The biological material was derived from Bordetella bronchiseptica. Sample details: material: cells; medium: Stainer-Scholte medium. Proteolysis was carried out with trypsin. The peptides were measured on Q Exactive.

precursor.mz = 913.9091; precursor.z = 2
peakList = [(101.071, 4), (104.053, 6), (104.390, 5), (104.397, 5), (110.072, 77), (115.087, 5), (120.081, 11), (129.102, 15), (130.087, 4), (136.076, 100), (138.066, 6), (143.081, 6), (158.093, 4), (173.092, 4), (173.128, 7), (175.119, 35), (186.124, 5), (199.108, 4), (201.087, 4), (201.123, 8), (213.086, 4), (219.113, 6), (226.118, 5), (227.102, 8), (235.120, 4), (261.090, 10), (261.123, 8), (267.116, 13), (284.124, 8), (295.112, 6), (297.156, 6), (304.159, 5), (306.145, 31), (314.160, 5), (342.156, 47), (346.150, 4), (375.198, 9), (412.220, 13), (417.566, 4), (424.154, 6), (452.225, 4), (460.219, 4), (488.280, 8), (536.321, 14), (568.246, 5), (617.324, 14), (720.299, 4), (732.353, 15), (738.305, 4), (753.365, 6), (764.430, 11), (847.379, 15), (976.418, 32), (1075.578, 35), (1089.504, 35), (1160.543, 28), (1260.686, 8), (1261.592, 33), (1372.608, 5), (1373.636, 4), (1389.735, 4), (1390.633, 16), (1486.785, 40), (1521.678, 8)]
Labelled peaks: imm. Y at 136.076 | y9 at 1089.504 | y1 at 175.119 | y11 at 1261.592 | y8 at 976.418 | b3 at 306.145 | y10 at 1160.543 | y12 at 1390.633 | y6 at 732.353 | y7 at 847.379 | y5 at 617.324 | internal YM-CO at 267.116 | internal ME at 261.090 | y3 at 375.198 | y4 at 488.280 | y13 at 1521.678 | internal YM at 295.112 | internal YME at 424.154 | imm. M at 104.053 | b2 at 143.081 | y2 at 304.159 | a2 at 115.087 | b7-H2O at 720.299 | internal TA at 173.092 | y1-NH3 at 158.093 | internal AE at 201.087
Call: AAYMETAIEDDEIAER
Certainty: very strong
Could also be: none
PTMs: none
Theoretical neutral mass: 1825.8040 Da
Mass error: -0.2 ppm
Intensity explained: 52%
Protein's organism: Bordetella bronchiseptica
Neutral mass: 1825.804 Da
Probable co-eluting peptide: FGHPEGKPVDLDTLFR/2 at m/z 914.47, with b3 at 342.156 | y4 at 536.321 | b7 at 753.365 | y6 at 764.430 | y9 at 1075.578 | y11 at 1260.686 | y12 at 1389.735 | y13 at 1486.785